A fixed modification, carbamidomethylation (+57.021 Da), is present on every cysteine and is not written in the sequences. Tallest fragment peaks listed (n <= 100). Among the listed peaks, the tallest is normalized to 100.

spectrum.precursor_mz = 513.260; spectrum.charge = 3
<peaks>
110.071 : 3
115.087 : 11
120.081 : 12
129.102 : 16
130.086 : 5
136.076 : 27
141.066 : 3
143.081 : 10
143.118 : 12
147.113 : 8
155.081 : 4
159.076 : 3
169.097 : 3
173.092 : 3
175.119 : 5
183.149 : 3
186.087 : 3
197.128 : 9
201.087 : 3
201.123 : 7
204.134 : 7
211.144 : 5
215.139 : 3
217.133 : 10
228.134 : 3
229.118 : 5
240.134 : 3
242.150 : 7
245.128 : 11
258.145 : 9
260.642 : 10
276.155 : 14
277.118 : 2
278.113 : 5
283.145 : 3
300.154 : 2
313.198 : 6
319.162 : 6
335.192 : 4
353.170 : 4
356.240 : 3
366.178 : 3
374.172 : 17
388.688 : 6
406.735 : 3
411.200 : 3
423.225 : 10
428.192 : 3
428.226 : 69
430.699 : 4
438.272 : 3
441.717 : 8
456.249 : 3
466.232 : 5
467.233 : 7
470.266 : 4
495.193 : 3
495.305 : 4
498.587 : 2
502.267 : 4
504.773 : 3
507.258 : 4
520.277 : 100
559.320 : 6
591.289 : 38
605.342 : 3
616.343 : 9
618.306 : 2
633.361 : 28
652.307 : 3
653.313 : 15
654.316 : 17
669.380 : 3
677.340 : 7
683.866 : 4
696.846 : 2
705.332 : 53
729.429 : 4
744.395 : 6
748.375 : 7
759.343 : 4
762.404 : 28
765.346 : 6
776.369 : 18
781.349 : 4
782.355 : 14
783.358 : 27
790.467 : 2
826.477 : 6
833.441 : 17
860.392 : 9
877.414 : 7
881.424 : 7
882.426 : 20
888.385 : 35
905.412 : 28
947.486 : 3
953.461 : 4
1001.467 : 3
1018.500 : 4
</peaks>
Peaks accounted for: y1 at 147.113; y2 at 276.155; y3 at 423.225; y4 at 520.277; y4++ at 260.642; y5 at 633.361; y6 at 762.404; y7 at 833.441; y8 at 947.486; b3 at 313.198; b4 at 428.226; b5 at 591.289; b6 at 705.332; b6++ at 353.170; b7 at 776.369; b7++ at 388.688; b8 at 905.412; b9 at 1018.500; y1-H2O at 129.102; y1-NH3 at 130.086; y2-H2O at 258.145; y4-H2O at 502.267; y6-H2O at 744.395; y11-NH3++ at 654.316; b4-NH3 at 411.200; b7-NH3 at 759.343; b8-NH3 at 888.385; b9-NH3 at 1001.467; a6 at 677.340; a7 at 748.375; a8 at 877.414; prec-H2O+++ at 507.258; internal-AE-CO at 173.092; internal-IP-CO at 183.149; internal-NA at 186.087; internal-AE at 201.087; internal-IP at 211.144; internal-PF-CO at 217.133; internal-PF at 245.128; internal-FE at 277.118; internal-YN at 278.113; internal-PFE at 374.172; Imm-F at 120.081; Imm-Y at 136.076
Top hit: RGVDYNAEIPFEK, near certain, 99%
Formula: C69H104N18O22
Calculated monoisotopic mass: 1536.7573 Da
Intensity explained: 68%
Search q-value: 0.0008
Protein match: Cell division cycle 5-like protein (CDC5L, Q99459)
Order not fixed by the main ion series: R1-V3

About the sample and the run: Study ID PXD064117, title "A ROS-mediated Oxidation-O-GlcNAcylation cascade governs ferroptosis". Taxon: Homo sapiens. The sample: material: immunoprecipitated FOXK2 protein; extract: FOXK2 immunoprecipitation, S-Trap digest. Peptides were produced with trypsin as the protease. Data were collected with HCD fragmentation on Orbitrap Fusion Lumos.